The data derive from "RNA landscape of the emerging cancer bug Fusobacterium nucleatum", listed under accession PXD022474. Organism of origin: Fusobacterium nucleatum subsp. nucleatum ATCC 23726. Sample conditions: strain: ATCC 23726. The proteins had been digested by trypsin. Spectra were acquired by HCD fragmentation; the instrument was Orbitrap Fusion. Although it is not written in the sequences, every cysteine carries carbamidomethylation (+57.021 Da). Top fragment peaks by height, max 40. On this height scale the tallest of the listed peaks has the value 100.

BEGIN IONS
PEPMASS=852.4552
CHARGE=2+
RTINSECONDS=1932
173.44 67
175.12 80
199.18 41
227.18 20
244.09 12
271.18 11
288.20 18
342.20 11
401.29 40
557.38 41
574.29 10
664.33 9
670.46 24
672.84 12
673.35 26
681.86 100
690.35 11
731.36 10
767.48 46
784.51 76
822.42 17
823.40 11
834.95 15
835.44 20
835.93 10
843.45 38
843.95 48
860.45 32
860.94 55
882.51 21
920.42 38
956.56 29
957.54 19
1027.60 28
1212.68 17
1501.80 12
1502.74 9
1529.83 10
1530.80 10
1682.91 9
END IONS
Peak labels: none
Proposed peptide: no reliable match
Measured neutral mass: 1702.896 Da